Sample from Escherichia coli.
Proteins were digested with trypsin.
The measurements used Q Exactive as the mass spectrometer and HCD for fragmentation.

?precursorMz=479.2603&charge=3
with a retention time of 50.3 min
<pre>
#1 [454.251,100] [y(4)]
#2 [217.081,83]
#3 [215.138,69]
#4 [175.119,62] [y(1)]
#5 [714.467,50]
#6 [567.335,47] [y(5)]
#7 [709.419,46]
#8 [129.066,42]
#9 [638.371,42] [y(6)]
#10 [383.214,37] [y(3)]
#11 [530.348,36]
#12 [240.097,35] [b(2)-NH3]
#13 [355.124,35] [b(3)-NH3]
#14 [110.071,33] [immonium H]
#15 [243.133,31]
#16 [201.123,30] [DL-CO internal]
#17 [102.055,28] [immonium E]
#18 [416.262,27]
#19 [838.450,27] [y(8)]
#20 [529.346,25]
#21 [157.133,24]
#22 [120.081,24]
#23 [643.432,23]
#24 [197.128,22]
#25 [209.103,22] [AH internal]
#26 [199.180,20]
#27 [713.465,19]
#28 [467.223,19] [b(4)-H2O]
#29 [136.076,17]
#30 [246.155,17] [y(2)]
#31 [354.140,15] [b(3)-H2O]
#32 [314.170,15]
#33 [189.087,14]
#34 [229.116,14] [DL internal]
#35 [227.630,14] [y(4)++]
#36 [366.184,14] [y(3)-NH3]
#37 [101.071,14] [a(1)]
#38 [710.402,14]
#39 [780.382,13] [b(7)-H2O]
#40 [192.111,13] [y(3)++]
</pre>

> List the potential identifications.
{"QQDLLEAAIAHAR": 0.99}
Probable co-eluting peptide: EIALILQR/2 at m/z 478.30, with b(2) 243.133, b(3) 314.170, y(3) 416.262, y(4) 529.346, y(6) 713.465